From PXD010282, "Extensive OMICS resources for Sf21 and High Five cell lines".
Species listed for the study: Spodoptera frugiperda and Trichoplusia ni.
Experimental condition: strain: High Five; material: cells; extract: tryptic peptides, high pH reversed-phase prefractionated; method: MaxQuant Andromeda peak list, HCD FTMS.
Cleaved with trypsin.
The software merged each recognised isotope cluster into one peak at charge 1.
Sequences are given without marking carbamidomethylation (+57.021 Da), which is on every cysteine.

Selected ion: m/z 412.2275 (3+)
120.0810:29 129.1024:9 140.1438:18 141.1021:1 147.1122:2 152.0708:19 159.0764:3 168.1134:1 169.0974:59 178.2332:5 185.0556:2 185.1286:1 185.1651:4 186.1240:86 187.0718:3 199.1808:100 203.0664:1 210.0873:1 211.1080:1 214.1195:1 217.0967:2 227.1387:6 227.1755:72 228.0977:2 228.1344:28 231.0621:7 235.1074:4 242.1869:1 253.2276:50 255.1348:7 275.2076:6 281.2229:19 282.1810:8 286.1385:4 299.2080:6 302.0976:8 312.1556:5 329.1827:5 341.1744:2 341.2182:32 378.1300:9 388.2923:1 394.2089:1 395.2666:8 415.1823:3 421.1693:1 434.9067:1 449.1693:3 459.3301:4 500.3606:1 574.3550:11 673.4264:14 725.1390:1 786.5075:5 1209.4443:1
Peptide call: FDDALVDALKK (0.90)
Monoisotopic mass: 1233.6605 Da; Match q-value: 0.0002; Organism: Trichoplusia ni; Order not shown by the fragments: F1-D3
Labelled peaks:
| m/z | ion |
|---|---|
| 120.0810 | imm(F) |
| 129.1024 | y1-H2O |
| 147.1122 | y1 |
| 235.1074 | a2 |
| 275.2076 | y2 |
| 378.1300 | b3 |
| 388.2923 | y3 |
| 421.1693 | a4 |
| 449.1693 | b4 |
| 459.3301 | y4 |
| 574.3550 | y5 |
| 673.4264 | y6 |
| 786.5075 | y7 |